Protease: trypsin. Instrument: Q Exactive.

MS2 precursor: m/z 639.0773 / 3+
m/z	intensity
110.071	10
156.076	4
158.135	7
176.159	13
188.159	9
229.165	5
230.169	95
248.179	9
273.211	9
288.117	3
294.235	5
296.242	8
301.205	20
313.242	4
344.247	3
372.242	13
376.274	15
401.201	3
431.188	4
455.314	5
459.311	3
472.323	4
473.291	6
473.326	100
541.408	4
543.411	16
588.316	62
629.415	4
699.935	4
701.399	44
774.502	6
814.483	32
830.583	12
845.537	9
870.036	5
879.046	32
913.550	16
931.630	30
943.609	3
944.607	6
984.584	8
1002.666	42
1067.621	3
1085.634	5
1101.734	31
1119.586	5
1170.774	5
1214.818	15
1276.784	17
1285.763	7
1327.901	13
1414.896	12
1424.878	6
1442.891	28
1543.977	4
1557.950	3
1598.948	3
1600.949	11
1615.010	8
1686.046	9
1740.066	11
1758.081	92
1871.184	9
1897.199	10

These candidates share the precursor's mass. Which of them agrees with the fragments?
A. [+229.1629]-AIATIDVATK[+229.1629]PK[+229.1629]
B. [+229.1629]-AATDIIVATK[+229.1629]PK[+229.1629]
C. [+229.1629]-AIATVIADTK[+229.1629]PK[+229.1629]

Which one? B, [+229.1629]-AATDIIVATK[+229.1629]PK[+229.1629]. Ion types: b and y; matched: 13 for A, 20 for B and 9 for C.

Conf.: 99%
Fragment annotation: 473.326 [y2] | 230.169 [tag ion] | 588.316 [b4] | 701.399 [b5] | 1002.666 [y5] | 814.483 [b6] | 1101.734 [y6] | 931.630 [y4] | 1442.891 [b10] | 301.205 [b1] | 913.550 [b7] | 376.274 [y1] | 1214.818 [y7] | 372.242 [b2] | 1327.901 [y8] | 1414.896 [a10] | 830.583 [y3] | 273.211 [a1] | 1615.010 [y11] | 984.584 [b8] | 1424.878 [b10-H2O] | 473.291 [b3] | 455.314 [y2-H2O] | 1085.634 [b9] | 629.415 [internal-VATK[+229.1629]] | 1543.977 [y10] | 288.117 [internal-ATD] | 401.201 [internal-ATDI] | 459.311 [internal-TK[+229.1629]] | 1067.621 [b9-H2O] | 344.247 [a2]